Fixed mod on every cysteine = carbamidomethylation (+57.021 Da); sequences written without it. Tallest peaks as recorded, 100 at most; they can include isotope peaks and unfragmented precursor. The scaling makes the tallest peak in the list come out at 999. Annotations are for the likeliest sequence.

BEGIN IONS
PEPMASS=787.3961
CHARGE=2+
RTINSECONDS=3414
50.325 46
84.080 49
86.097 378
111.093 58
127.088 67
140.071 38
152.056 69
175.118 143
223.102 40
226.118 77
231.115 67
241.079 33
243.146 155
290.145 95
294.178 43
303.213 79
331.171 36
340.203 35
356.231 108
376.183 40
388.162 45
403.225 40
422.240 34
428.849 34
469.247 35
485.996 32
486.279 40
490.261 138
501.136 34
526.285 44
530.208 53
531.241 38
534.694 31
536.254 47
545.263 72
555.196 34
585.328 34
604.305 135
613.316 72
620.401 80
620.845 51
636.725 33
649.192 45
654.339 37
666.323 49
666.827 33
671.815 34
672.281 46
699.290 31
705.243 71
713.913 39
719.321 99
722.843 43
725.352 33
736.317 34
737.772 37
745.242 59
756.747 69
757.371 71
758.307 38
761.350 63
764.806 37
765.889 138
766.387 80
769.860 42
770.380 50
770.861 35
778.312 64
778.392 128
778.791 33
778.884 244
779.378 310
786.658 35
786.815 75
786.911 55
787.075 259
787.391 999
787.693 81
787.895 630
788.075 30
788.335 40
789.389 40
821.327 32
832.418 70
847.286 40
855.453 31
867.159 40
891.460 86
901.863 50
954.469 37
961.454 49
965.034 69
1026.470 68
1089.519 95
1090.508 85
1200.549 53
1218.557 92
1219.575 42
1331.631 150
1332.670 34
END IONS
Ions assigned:
86.097	imm L/I
175.118	y1
226.118	b2-NH3
243.146	b2
290.145	y2
356.231	b3
403.225	y3
490.261	y4
536.254	y9-H2O^2
545.263	y9^2
604.305	y5
666.323	y11^2
666.827	y11^2 isotope
719.321	y6
725.352	b6-NH3
778.392	precursor-H2O^2
778.884	precursor-NH3^2
787.391	precursor^2
787.895	precursor^2 isotope
832.418	y7
855.453	b7
961.454	y8
1089.519	y9
1200.549	y10-H2O
1218.557	y10
1331.631	y11
Potential peptides:
* K(+43.01)AIEQELDNSLDR	85%
Calculated monoisotopic mass: 1572.7744 Da; Observed mass: 1572.778 Da; Residues whose order the peaks leave open: K1-A2

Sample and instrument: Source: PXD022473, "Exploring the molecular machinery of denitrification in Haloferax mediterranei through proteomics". The sample was sourced from Haloferax mediterranei ATCC 33500. Sample details: strain: R-4 (ATCC 33500); material: membrane fraction (detergent micelles); genotype: wild type; treatment: anaerobic with 50 mM nitrate (denitrifying); time: 6 days anaerobic incubation; medium: 20% salt water with 0.5% yeast extract; extract: Triton X-100 solubilised membrane proteins; method: reversed-phase peptide LC, positive ESI QTOF, Auto MS/MS. The proteins underwent trypsin digestion. The peptide ions were fragmented by CID.